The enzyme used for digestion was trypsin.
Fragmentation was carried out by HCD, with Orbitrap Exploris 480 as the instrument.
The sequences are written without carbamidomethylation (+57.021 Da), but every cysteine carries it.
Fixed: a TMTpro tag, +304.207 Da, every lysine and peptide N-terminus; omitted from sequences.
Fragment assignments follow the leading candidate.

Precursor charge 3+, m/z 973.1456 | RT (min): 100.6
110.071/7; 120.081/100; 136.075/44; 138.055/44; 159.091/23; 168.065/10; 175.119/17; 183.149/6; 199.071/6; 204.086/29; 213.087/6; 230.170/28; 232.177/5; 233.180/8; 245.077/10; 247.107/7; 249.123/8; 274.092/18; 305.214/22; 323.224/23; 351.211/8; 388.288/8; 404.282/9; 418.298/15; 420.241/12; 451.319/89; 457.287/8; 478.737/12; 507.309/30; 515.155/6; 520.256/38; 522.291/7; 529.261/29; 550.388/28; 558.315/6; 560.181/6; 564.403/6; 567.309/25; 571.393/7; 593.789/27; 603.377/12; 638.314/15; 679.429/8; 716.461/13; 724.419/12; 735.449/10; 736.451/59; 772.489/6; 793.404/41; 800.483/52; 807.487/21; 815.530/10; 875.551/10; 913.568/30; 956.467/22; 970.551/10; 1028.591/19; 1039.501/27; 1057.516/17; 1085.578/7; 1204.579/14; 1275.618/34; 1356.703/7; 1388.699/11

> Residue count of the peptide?
Number of residues: 20.

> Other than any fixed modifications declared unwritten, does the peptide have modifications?
No, nothing to report.

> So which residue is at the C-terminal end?
That is lysine (K).

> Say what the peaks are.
[(451.319, "y1 +K"), (550.388, "y2 +V"), (679.429, "y3 +E"), (736.451, "y4 +G"), (807.487, "y5 +A"), (970.551, "y6 +Y"), (1085.578, "y7 +D"), (420.241, "b1 +D"), (567.309, "b2 +F"), (793.404, "b4 +PE"), (956.467, "b5 +Y"), (1057.516, "b6 +T"), (1204.579, "b7 +F"), (1275.618, "b8 +A"), (1388.699, "b9 +I"), (1039.501, "b6-H2O"), (245.077, "int DE"), (249.123, "int TF"), (120.081, "Imm-F"), (136.075, "Imm-Y"), (305.214, "whole tag")]

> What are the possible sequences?
DFPEYTFAIADEEDYAGEVK
Estimated confidence: confident, 99%

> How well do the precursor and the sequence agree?
Against the calculated m/z of 973.1474, the error is -1.8 ppm.

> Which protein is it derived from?
Protein disulfide-isomerase A4 (PDIA4, P13667), residues 444 to 463.

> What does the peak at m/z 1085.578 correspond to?
Ion y7 is the peak at m/z 1085.578: the last 7 residues (DYAGEVK), charge 1+.